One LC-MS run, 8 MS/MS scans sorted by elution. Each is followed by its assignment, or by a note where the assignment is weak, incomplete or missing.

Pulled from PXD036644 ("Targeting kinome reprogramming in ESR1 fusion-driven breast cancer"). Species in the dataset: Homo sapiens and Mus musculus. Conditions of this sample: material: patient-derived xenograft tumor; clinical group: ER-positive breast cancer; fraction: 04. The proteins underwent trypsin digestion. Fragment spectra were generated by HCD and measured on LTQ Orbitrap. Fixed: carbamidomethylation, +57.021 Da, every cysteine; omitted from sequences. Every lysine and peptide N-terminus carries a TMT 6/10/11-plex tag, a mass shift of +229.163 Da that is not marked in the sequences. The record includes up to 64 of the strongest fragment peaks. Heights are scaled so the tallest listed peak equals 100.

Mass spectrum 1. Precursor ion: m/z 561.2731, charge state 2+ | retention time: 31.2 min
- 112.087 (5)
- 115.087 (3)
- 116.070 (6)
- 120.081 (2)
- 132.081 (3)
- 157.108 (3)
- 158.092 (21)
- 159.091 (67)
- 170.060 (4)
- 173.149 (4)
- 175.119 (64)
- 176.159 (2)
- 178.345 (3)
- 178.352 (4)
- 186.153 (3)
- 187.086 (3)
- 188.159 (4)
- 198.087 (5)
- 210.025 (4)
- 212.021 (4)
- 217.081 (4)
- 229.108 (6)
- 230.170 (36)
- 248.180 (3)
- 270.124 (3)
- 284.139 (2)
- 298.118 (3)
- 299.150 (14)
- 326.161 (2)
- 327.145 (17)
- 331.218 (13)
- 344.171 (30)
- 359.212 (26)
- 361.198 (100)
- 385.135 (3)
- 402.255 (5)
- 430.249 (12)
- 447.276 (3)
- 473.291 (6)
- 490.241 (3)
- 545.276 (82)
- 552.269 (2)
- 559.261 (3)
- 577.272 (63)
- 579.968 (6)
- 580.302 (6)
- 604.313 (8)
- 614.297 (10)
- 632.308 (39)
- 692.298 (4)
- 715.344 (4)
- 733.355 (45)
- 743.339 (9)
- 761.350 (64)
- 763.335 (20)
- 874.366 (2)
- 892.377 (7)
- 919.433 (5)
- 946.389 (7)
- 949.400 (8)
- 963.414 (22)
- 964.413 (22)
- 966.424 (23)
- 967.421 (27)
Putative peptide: EADSEWR, 0.99
Mods: only the fixed ones
Calculated mass: 1120.5352 Da
Error: -3.2 ppm
Matched intensity: 74%
Backbone bonds with an ion: 6 of 6
Neutral mass: 1120.532 Da
Fragment assignments:
| m/z | ion |
|---|---|
| 112.087 | imm R-NH3 |
| 157.108 | y1-H2O |
| 158.092 | y1-NH3 |
| 159.091 | imm W |
| 175.119 | y1 |
| 217.081 | SE internal |
| 230.170 | tag ion |
| 331.218 | a1 |
| 344.171 | y2-NH3 |
| 359.212 | b1 |
| 361.198 | y2 |
| 402.255 | a2 |
| 430.249 | b2 |
| 490.241 | y3 |
| 545.276 | b3 |
| 552.269 | precursor-H2O++ |
| 559.261 | y4-H2O |
| 577.272 | y4 |
| 604.313 | a4 |
| 614.297 | b4-H2O |
| 632.308 | b4 |
| 692.298 | y5 |
| 733.355 | a5 |
| 743.339 | b5-H2O |
| 761.350 | b5 |
| 763.335 | y6 |

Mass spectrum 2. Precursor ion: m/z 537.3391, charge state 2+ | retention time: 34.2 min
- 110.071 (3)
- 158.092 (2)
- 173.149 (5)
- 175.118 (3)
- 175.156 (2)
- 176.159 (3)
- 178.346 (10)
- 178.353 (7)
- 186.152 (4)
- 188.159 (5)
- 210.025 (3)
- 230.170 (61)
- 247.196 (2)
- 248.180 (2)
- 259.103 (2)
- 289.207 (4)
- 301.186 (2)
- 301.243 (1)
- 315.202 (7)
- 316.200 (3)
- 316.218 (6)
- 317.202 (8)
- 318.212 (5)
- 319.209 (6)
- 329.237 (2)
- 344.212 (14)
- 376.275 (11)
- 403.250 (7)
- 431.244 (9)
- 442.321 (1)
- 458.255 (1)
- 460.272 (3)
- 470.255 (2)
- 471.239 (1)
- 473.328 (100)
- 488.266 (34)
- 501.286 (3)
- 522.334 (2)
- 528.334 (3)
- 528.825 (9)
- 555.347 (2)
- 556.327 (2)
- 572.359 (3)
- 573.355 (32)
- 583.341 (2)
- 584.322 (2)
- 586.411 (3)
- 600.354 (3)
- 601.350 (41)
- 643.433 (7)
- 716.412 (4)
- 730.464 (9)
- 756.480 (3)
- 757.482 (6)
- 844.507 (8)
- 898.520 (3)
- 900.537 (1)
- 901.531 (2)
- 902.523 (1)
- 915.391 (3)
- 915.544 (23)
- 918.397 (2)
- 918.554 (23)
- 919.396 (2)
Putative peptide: GGSGIPK, 0.98
Mods: only the fixed ones
Calculated mass: 1072.6646 Da
Error: -0.9 ppm
Matched intensity: 65%
Backbone bonds with an ion: 5 of 6
Protein: Kunitz-type protease inhibitor 1 (SPINT1, O43278)
Neutral mass: 1072.664 Da
Fragment assignments:
| m/z | ion |
|---|---|
| 230.170 | tag ion |
| 316.218 | a2 |
| 344.212 | b2 |
| 376.275 | y1 |
| 403.250 | a3 |
| 431.244 | b3 |
| 460.272 | a4 |
| 470.255 | b4-H2O |
| 473.328 | y2 |
| 488.266 | b4 |
| 528.334 | precursor-H2O++ |
| 528.825 | precursor-NH3++ |
| 573.355 | a5 |
| 583.341 | b5-H2O |
| 586.411 | y3 |
| 601.350 | b5 |
| 643.433 | y4 |
| 730.464 | y5 |

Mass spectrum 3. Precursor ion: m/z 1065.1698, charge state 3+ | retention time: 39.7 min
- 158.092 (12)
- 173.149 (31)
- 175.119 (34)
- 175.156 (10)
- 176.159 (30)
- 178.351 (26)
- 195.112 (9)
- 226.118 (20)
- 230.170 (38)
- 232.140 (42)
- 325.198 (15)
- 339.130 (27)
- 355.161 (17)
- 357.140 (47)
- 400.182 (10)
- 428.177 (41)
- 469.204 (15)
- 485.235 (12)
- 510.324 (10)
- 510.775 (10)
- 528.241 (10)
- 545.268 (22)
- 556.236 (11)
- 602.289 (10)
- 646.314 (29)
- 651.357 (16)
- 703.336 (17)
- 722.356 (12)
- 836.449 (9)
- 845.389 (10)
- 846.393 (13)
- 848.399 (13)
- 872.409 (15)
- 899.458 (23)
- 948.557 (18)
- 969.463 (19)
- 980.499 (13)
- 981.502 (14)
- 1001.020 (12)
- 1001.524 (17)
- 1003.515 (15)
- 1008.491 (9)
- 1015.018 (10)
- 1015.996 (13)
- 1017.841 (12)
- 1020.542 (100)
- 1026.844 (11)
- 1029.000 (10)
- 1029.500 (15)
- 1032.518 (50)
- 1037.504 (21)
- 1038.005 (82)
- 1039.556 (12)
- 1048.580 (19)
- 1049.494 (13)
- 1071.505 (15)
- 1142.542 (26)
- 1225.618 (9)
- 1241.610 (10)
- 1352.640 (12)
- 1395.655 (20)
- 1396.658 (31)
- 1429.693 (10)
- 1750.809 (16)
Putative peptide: ENYCLQAALVCLGMLCHSHAFAP[+15.9949]ER selected as M+1, 0.20; ENYCLQAALVCLGM[+15.9949]LCHSHAFAPER selected as M+1, 0.10; HFHTQACEGGRCEAGRYFLGTPQAGR selected as M+1, 0.05; none of these, 0.65
Neutral mass: 3192.488 Da (M+1 peak)
Fragment assignments (best match):
| m/z | ion |
|---|---|
| 158.092 | y1-NH3 |
| 175.119 | y1 |
| 230.170 | tag ion |
| 400.182 | y3-NH3 |
| 1037.504 | b6 |
| 1049.494 | y9-H2O |
| 1142.542 | y20++ |

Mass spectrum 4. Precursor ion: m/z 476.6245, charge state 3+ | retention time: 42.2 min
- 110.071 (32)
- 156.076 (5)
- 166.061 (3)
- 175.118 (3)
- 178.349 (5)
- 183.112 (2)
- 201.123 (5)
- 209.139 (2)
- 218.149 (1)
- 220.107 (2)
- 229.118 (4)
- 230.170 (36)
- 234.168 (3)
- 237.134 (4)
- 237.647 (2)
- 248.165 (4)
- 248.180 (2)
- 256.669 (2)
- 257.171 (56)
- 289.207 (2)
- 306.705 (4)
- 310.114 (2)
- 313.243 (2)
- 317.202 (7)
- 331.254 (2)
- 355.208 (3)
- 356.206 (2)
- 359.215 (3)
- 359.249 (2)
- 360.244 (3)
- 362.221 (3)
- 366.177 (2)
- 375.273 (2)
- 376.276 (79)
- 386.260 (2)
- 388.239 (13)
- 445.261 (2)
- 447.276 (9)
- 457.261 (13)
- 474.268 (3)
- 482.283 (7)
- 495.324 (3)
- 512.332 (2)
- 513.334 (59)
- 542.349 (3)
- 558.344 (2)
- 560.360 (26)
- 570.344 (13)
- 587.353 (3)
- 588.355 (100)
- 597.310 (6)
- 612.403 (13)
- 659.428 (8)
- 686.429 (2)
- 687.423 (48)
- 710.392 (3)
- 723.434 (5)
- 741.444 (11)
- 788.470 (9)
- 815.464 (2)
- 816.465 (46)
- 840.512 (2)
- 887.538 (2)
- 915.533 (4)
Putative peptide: SASLVEVHK, 0.99
Mods: only the fixed ones
Calculated mass: 1426.8550 Da
Error: -2.3 ppm
Matched intensity: 88%
Backbone bonds with an ion: 7 of 8
Protein: Heat shock 70 kDa protein 4 (HSPA4, P34932)
Neutral mass: 1426.852 Da
Fragment assignments:
| m/z | ion |
|---|---|
| 110.071 | imm H |
| 183.112 | SL-H2O internal |
| 201.123 | SL internal |
| 209.139 | VH-CO internal |
| 229.118 | VE internal |
| 230.170 | tag ion |
| 237.134 | VH internal |
| 257.171 | y2++ |
| 289.207 | a1 |
| 306.705 | y3++ |
| 317.202 | b1 |
| 359.249 | y1-NH3 |
| 360.244 | a2 |
| 362.221 | y4-H2O++ |
| 366.177 | EVH internal |
| 376.276 | y1 |
| 388.239 | b2 |
| 447.276 | a3 |
| 457.261 | b3-H2O |
| 495.324 | y2-H2O |
| 513.334 | y2 |
| 560.360 | a4 |
| 570.344 | b4-H2O |
| 588.355 | b4 |
| 612.403 | y3 |
| 659.428 | a5 |
| 687.423 | b5 |
| 723.434 | y4-H2O |
| 741.444 | y4 |
| 788.470 | a6 |
| 816.465 | b6 |
| 840.512 | y5 |
| 887.538 | a7 |
| 915.533 | b7 |

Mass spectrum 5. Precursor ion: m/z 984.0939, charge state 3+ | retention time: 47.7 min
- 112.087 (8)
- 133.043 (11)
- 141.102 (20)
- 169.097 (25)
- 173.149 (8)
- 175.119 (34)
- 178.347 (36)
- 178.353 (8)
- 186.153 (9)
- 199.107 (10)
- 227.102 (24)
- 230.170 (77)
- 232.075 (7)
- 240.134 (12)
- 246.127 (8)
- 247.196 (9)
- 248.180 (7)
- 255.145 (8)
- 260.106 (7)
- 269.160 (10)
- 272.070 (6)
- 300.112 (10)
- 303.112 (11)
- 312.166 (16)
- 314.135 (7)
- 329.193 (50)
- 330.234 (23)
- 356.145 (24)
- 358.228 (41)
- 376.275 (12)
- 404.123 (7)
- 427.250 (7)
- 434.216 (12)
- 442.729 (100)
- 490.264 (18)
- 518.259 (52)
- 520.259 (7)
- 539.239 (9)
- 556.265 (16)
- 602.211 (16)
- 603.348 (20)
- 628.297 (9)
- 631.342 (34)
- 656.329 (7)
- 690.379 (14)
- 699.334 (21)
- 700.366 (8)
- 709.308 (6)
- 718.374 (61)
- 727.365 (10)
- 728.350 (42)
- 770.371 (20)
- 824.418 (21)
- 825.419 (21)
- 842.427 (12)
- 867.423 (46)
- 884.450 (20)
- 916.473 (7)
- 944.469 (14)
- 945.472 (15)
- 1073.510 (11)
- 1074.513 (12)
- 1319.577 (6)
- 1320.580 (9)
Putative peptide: QCLSPEEMDVDECQDPAACRPGR selected as M+1, 0.65; QCLSPEEMDVDECQ[+0.9840]DPAACRPGR, 0.25
The extra dalton could be deamidation or an isotope peak.
Neutral mass: 2949.260 Da (M+1 peak)
Fragment assignments (best match):
| m/z | ion |
|---|---|
| 112.087 | imm R-NH3 |
| 133.043 | imm C(cam) |
| 141.102 | PA-CO internal |
| 169.097 | PA internal |
| 175.119 | y1 |
| 199.107 | PE-CO internal |
| 227.102 | PE internal |
| 230.170 | tag ion |
| 232.075 | AC internal |
| 240.134 | PAA internal |
| 303.112 | AAC internal |
| 312.166 | y3-NH3 |
| 314.135 | SPE internal |
| 329.193 | y3 |
| 330.234 | a1 |
| 356.145 | PEE internal |
| 358.228 | b1 |
| 404.123 | CQD internal |
| 434.216 | y8-NH3++ |
| 442.729 | y8++ |
| 490.264 | a2 |
| 518.259 | b2 |
| 556.265 | PAACR internal |
| 602.211 | PEEMD internal |
| 603.348 | a3 |
| 628.297 | y5-NH3 |
| 631.342 | b3 |
| 690.379 | a4 |
| 699.334 | y6-NH3 |
| 700.366 | b4-H2O |
| 718.374 | b4 |
| 770.371 | y7-NH3 |
| 867.423 | y8-NH3 |
| 884.450 | y8 |
| 916.473 | a6 |
| 944.469 | b6 |
| 945.472 | b6 M+1 |
| 1073.510 | b7 |
| 1074.513 | b7 M+1 |
| 1319.577 | b9 |
| 1320.580 | b9 M+1 |

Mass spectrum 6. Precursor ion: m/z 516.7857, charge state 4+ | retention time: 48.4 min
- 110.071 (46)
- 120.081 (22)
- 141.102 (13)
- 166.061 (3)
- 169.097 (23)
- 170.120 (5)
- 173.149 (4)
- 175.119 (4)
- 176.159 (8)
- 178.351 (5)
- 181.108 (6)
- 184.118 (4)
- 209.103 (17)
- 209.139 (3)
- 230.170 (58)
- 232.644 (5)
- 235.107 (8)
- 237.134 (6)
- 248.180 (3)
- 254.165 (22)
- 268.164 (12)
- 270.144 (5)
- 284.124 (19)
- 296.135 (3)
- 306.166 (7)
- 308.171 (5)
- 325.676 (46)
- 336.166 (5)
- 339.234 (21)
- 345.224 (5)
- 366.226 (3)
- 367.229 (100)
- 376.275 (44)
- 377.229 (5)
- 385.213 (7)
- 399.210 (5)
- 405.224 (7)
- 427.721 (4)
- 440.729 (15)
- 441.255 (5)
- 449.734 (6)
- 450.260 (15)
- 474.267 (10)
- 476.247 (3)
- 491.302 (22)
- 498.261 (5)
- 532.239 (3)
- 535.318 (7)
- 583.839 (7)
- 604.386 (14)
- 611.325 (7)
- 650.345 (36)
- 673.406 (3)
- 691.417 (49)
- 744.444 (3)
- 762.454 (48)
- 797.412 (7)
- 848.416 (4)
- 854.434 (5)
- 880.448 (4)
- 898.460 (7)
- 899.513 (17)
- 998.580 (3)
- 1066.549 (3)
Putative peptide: HPADFTPAVHASLDK, 0.99
Mods: only the fixed ones
Calculated mass: 2063.1206 Da
Error: -3.3 ppm
Matched intensity: 86%
Backbone bonds with an ion: 14 of 14
Neutral mass: 2063.114 Da
Fragment assignments:
| m/z | ion |
|---|---|
| 110.071 | imm H |
| 120.081 | imm F |
| 141.102 | PA-CO internal |
| 169.097 | PA internal |
| 181.108 | HA-CO internal |
| 184.118 | b1++ |
| 209.103 | HA internal |
| 209.139 | VH-CO internal |
| 230.170 | tag ion |
| 232.644 | b2++ |
| 237.134 | VH internal |
| 268.164 | b3++ |
| 270.144 | TPA internal |
| 284.124 | PAD internal |
| 296.135 | HAS internal |
| 308.171 | AVH internal |
| 325.676 | b4++ |
| 339.234 | a1 |
| 367.229 | b1 |
| 376.275 | y1 |
| 399.210 | b5++ |
| 405.224 | PAVH internal |
| 440.729 | b6-H2O++ |
| 441.255 | y6-H2O++ |
| 449.734 | b6++ |
| 450.260 | y6++ |
| 491.302 | y2 |
| 498.261 | b7++ |
| 532.239 | PADFT internal |
| 535.318 | b3 |
| 583.839 | y9++ |
| 604.386 | y3 |
| 650.345 | b4 |
| 673.406 | y4-H2O |
| 691.417 | y4 |
| 744.444 | y5-H2O |
| 762.454 | y5 |
| 797.412 | b5 |
| 880.448 | b6-H2O |
| 898.460 | b6 |
| 899.513 | y6 |
| 998.580 | y7 |
| 1066.549 | b8 |

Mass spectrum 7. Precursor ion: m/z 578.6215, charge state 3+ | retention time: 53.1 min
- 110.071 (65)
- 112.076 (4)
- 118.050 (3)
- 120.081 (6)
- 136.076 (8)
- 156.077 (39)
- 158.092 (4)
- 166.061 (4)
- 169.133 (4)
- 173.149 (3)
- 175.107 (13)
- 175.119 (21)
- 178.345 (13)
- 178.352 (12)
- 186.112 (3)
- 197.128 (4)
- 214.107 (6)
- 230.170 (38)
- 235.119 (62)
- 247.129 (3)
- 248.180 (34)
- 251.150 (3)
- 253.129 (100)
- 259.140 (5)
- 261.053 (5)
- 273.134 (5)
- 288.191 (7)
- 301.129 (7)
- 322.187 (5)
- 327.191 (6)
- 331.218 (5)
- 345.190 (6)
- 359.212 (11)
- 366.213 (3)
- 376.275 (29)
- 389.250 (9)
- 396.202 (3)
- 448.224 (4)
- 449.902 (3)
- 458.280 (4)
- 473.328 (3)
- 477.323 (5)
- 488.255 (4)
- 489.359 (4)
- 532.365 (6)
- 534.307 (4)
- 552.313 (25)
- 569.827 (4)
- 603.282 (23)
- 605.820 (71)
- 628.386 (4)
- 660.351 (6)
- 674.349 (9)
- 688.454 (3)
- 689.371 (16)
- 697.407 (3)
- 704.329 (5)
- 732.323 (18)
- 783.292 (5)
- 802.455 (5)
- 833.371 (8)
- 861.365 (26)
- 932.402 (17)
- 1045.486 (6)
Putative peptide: EEDEEALHYLTR, 0.99
Mods: only the fixed ones
Calculated mass: 1732.8471 Da
Error: -2.5 ppm
Matched intensity: 39%
Backbone bonds with an ion: 10 of 11
Neutral mass: 1732.843 Da
Fragment assignments:
| m/z | ion |
|---|---|
| 110.071 | imm H |
| 136.076 | imm Y |
| 158.092 | y1-NH3 |
| 175.119 | y1 |
| 230.170 | tag ion |
| 259.140 | y2-NH3 |
| 322.187 | ALH internal |
| 331.218 | a1 |
| 345.190 | y5++ |
| 359.212 | b1 |
| 389.250 | y3 |
| 488.255 | b2 |
| 534.307 | y4-H2O |
| 552.313 | y4 |
| 603.282 | b3 |
| 689.371 | y5 |
| 704.329 | a4 |
| 732.323 | b4 |
| 802.455 | y6 |
| 833.371 | a5 |
| 861.365 | b5 |
| 932.402 | b6 |
| 1045.486 | b7 |

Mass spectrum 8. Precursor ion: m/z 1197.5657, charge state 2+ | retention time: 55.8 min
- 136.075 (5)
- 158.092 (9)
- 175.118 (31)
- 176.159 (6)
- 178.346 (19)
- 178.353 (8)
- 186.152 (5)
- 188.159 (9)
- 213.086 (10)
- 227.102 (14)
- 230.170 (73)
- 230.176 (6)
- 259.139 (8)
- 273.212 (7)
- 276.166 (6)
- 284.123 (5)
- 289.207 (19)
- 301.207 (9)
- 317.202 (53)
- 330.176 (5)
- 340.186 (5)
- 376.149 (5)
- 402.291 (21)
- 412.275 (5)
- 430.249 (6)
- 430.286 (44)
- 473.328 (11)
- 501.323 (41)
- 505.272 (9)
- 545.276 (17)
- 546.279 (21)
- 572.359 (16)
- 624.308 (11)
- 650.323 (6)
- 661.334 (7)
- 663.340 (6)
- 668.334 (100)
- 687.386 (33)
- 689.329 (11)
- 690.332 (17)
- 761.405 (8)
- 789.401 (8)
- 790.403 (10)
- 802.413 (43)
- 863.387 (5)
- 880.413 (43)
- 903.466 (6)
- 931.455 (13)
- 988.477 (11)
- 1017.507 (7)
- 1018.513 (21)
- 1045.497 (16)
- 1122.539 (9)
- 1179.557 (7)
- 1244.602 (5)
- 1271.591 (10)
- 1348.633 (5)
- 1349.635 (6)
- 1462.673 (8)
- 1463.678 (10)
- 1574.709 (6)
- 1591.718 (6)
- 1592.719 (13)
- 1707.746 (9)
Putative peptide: SLAADDEGGPELEPDYGTATR selected as M+1, 0.99
Mods: only the fixed ones
Calculated mass: 2392.1233 Da
Matched intensity: 77%
Backbone bonds with an ion: 15 of 20
Protein: Splicing regulator ARVCF (ARVCF, O00192)
Neutral mass: 2393.117 Da (M+1 peak)
Fragment assignments:
| m/z | ion |
|---|---|
| 136.075 | imm Y |
| 158.092 | y1-NH3 |
| 175.118 | y1 |
| 213.086 | PD internal |
| 227.102 | PE internal |
| 230.170 | tag ion |
| 259.139 | y2-NH3 |
| 276.166 | y2 |
| 284.123 | GPE internal |
| 289.207 | a1 |
| 317.202 | b1 |
| 330.176 | y3-NH3 |
| 340.186 | PEL internal |
| 376.149 | PDY internal |
| 402.291 | a2 |
| 412.275 | b2-H2O |
| 430.286 | b2 |
| 473.328 | a3 |
| 501.323 | b3 |
| 505.272 | y5 |
| 572.359 | b4 |
| 650.323 | y6-H2O |
| 668.334 | y6 |
| 687.386 | b5 |
| 802.413 | b6 |
| 863.387 | y8-NH3 |
| 880.413 | y8 |
| 931.455 | b7 |
| 988.477 | b8 |
| 1017.507 | a9 |
| 1018.513 | a9 M+1 |
| 1045.497 | b9 |
| 1122.539 | y10 |
| 1271.591 | b11 |
| 1348.633 | y12 |
| 1349.635 | y12 M+1 |
| 1462.673 | y14 |
| 1463.678 | y14 M+1 |
| 1591.718 | y15 |
| 1592.719 | y15 M+1 |